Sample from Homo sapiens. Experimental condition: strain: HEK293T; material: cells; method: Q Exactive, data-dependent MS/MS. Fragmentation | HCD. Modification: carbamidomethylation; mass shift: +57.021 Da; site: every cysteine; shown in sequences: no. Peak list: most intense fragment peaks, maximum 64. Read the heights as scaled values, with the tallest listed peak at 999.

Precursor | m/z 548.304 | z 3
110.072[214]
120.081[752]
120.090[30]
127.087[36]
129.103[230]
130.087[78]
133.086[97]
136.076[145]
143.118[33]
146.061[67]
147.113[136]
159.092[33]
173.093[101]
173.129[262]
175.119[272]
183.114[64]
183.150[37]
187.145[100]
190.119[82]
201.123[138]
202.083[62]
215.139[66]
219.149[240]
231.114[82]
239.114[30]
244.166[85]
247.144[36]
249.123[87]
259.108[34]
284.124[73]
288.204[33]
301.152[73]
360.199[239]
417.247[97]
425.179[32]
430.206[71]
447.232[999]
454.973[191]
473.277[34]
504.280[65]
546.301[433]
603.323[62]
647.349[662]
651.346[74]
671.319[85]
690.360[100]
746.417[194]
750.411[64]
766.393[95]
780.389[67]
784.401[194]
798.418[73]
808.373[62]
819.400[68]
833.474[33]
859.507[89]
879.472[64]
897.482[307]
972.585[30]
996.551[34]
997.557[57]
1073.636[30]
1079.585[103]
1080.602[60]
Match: VFGEHTLLVTVSGQR
Probability correct: 0.99
PTMs: none
Molecular formula: C73H119N21O22
Share of listed intensity explained: 68%
Protein: Ragulator complex protein LAMTOR4 (LAMTOR4, Q0VGL1)
Order not fixed by the main ion series: V1-F2, G3-H5, G13-Q14
Explained peaks: 110.072 = immonium H, 120.081 = immonium F, 173.129 = internal-VT-CO, 175.119 = y1+, 183.114 = internal-VT-H2O, 187.145 = internal-TL-CO, 201.123 = internal-VT, 215.139 = internal-TL, 219.149 = a2+, 239.114 = internal-HT, 247.144 = b2+, 360.199 = y3+, 425.179 = internal-GEHT, 430.206 = y4-NH3+, 447.232 = y4+, 546.301 = y5+, 647.349 = y6+, 671.319 = b6+, 746.417 = y7+, 766.393 = b7-H2O+, 784.401 = b7+, 859.507 = y8+, 879.472 = b8-H2O+, 897.482 = b8+, 972.585 = y9+, 996.551 = b9+, 1073.636 = y10+, 1079.585 = b10-H2O+